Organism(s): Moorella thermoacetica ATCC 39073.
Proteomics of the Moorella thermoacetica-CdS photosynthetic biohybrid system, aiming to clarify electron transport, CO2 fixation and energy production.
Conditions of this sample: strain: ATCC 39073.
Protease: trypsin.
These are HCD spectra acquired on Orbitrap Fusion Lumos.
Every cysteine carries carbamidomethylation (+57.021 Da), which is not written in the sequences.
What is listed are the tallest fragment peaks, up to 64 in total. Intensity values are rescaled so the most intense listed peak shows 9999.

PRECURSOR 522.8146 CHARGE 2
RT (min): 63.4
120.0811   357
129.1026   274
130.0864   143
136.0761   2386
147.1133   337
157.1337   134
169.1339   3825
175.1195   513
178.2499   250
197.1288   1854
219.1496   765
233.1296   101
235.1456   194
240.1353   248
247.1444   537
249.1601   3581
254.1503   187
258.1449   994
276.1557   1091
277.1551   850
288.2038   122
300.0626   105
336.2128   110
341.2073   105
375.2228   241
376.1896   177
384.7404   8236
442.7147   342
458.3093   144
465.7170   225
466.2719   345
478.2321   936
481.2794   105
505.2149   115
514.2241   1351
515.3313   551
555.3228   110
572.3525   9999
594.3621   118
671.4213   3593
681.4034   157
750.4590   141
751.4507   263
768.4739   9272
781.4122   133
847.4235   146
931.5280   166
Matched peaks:
136.0761 → imm. Y
169.1339 → int PV-CO
175.1195 → y1
197.1288 → int PV
249.1601 → a2
254.1503 → int PVG
277.1551 → b2
288.2038 → y2
336.2128 → y7++
384.7404 → y8++
458.3093 → y4
466.2719 → y9++
481.2794 → int PVGGGL
515.3313 → y5
555.3228 → y6-NH3
572.3525 → y6
671.4213 → y7
751.4507 → y8-NH3
768.4739 → y8
Likeliest peptide: LYPVGGGLLR
Confidence in the match: 99%
Modified residues: none
Molecular formula: C49H81N13O12
Monoisotopic mass: 1043.6128 Da
Explained intensity: 82%
Neutral mass: 1043.615 Da
Residues whose order the peaks leave open: G7-L8